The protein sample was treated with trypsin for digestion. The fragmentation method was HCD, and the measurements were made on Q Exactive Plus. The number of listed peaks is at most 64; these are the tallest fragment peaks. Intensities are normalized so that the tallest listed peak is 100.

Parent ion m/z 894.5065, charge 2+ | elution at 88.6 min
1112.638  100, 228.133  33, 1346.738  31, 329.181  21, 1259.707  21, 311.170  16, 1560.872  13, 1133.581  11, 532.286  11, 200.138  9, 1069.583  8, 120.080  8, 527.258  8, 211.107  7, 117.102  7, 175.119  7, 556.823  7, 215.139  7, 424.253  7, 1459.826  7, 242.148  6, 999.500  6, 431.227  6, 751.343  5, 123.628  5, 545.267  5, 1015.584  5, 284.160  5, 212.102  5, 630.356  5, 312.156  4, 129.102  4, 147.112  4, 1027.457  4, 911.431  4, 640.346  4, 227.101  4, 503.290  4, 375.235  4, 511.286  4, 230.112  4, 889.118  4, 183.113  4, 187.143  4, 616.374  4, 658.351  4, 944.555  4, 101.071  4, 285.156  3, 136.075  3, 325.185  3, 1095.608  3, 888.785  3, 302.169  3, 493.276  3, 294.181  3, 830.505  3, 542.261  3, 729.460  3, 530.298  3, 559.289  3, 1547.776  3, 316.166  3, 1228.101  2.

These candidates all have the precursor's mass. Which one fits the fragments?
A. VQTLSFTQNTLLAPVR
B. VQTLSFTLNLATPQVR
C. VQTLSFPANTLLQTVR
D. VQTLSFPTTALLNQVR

Option C. Matched fragment ions of the b and y series: 10 for A, 10 for B, 17 for C and 11 for D.

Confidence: 0.99
Peak labels: imm. Q (101.071), imm. F (120.080), y1 (175.119), int TL-CO (187.143), a2 (200.138), b2-NH3 (211.107), int QT-H2O (212.102), int TL (215.139), b2 (228.133), int QT (230.112), int LQ (242.148), int TLS-H2O (284.160), int TLS (302.169), b3-H2O (311.170), b3-NH3 (312.156), int FPA (316.166), b3 (329.181), y3 (375.235), b4-H2O (424.253), y4 (503.290), b5-H2O (511.286), y10++ (556.823), y5 (616.374), y11++ (630.356), b6-H2O (658.351), y6 (729.460), y7 (830.505), y8 (944.555), y9 (1015.584), y10-NH3 (1095.608), y10 (1112.638), y11 (1259.707), y12 (1346.738), y13 (1459.826), y14 (1560.872)